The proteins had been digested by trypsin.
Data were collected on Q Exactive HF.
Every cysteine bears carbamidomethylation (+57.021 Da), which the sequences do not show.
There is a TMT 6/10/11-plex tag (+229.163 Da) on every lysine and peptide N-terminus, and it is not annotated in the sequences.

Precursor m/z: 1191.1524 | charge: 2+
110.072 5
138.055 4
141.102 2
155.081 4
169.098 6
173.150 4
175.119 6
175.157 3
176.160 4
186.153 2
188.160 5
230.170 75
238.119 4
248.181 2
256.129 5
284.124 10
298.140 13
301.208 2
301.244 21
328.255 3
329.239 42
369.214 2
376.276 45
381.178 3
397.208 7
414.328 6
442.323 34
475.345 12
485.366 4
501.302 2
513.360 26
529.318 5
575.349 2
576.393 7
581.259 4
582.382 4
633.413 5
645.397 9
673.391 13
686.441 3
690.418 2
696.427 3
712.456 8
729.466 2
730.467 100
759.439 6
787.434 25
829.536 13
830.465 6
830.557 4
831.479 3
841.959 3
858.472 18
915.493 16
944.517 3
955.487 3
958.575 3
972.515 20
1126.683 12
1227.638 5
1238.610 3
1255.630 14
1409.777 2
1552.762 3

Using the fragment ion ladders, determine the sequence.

The precursor ion at m/z 1191.1524 carries charge 2+, so its neutral mass is 2380.290 Da.

y fragments, read from the C-terminus, starting with one water and one proton (19.018):
y1 376.276: +357.258 = K(+229.16)
y2 475.345: +99.069 = V
y3 576.393: +101.048 = T
y4 633.413: +57.020 = G
y5 730.467: +97.054 = P
y6 829.536: +99.069 = V
y7 958.575: +129.039 = E
y? 1409.777: +451.202 = a stretch that the mass alone does not identify
MH+ minus the last y ion: 971.52 = a stretch that the mass alone does not identify

b series read N-terminus first; origin at a proton (1.007):
b1 329.239: +328.232 = V with the terminal +229.16
b2 442.323: +113.084 = L/I
b3 513.360: +71.037 = A
b4 673.391: +160.031 = C(+57.02)
b5 787.434: +114.043 = N
b6 858.472: +71.038 = A
b7 915.493: +57.021 = G
b8 972.515: +57.022 = G
b? 1255.630: +283.115 = perhaps P + W (order unknown)
b? 1552.762: +297.132 = a stretch that the mass alone does not identify

The complement of y 958.575 lies 168.10 from b 1255.630: perhaps A + P (order unknown)

These singly charged ions give only part of the sequence: VLACNAGG<gap 283.115><gap 168.10>EVPGTVK. Any L could be I.

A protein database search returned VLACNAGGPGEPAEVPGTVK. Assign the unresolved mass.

283.115 = PGE (calculated 283.117)
168.10 = PA (calculated 168.090)
The whole peptide comes to 2380.283 Da, against 2380.290 measured.

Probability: 99%
Labelled peaks:
- y1, 376.276
- y2, 475.345
- y3, 576.393
- y4, 633.413
- y5, 730.467
- y6, 829.536
- y7, 958.575
- y12, 1409.777
- b1, 329.239
- b2, 442.323
- b3, 513.360
- b4, 673.391
- b5, 787.434
- b6, 858.472
- b7, 915.493
- b8, 972.515
- b11, 1255.630
- b14, 1552.762
- y5-18, 712.456
- b8-17, 955.487
- b11-17, 1238.610
- a1, 301.244
- a2, 414.328
- a3, 485.366
- a4, 645.397
- a5, 759.439
- a8, 944.517
- a11, 1227.638
- internal PA-28, 141.102
- internal GP, 155.081
- internal PA, 169.098
- internal PGT-18, 238.119
- internal PGT, 256.129
- internal PGE, 284.124
- internal EPA, 298.140
- internal PGEP, 381.178
- internal PAEV, 397.208
- internal PGEPAE, 581.259
- tag ion, 230.170